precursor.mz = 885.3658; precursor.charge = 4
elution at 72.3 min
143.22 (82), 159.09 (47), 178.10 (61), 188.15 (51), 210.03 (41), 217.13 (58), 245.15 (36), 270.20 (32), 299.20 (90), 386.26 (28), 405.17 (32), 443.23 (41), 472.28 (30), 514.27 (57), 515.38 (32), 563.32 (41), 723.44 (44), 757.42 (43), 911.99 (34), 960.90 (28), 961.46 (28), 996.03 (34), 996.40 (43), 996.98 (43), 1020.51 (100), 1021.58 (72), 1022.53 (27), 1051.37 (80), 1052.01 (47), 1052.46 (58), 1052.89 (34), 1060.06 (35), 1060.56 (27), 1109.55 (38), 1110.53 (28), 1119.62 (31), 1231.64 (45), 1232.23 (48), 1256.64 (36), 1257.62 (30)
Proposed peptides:
1) (+57.02)-LQSGAWGC(+57.02)C(+57.02)PFVQAVC(+57.02)C(+57.02)EDHVHC(+57.02)C(+57.02)PSGFR [moderate, 75%]
2) another sequence or form [very weak, 25%]
Precursor neutral mass: 3537.434 Da
Explained peaks: [(143.22, "a1"), (159.09, "immonium W"), (299.20, "b2"), (386.26, "b3"), (443.23, "b4"), (514.27, "b5"), (563.32, "y5"), (723.44, "y6"), (757.42, "b7"), (996.03, "y16^2+"), (1020.51, "y8"), (1021.58, "y8 iso1"), (1052.01, "y26^3+"), (1060.06, "y17^2+"), (1109.55, "y18^2+"), (1119.62, "y9"), (1231.64, "y20^2+"), (1256.64, "y10"), (1257.62, "y10 iso1")]

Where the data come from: Enzymatic digestion was performed using trypsin. Precursors were fragmented using HCD. Fragment tolerance: 0.5 m/z.